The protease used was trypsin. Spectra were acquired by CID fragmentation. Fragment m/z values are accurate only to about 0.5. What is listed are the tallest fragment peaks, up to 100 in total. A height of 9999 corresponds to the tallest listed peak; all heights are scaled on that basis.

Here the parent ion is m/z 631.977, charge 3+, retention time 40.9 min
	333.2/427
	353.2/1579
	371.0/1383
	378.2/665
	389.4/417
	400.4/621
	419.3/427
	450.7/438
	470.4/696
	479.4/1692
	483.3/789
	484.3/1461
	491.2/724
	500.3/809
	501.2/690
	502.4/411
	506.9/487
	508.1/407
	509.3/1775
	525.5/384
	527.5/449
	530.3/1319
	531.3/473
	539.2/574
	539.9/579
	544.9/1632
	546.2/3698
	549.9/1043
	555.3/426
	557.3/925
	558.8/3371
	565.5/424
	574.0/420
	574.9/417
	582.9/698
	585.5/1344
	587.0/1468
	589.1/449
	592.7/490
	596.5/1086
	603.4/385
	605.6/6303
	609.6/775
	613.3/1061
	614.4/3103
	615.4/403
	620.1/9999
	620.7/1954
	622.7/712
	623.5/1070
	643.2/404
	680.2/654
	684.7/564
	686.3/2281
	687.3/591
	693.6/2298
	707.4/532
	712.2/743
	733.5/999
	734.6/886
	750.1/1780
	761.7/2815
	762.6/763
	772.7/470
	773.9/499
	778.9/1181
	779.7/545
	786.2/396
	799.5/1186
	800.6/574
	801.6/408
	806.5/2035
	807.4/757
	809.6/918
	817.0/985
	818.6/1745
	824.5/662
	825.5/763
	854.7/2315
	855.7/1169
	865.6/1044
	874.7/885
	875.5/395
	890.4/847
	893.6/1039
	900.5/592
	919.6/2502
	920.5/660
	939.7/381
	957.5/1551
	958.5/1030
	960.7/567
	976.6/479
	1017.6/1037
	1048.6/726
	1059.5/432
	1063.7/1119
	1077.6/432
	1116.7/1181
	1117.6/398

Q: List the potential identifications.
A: {"EEHLTDVIGTLESHGEK": "99%"}

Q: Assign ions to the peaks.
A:
- 333.2: y3
- 557.3: y5
- 686.3: y6
- 799.5: y7
- 900.5: y8
- 957.5: y9
- 479.4: y9(2+)
- 585.5: y11(2+)
- 693.6: y13(2+)
- 750.1: y14(2+)
- 818.6: y15(2+)
- 546.2: y15(3+)
- 509.3: b4
- 824.5: b7
- 806.5: b7-18
- 865.6: b16-18(2+)
- 687.3: y6 iso1
- 800.6: y7 iso1
- 807.4: b7-18 iso1
- 958.5: y9 iso1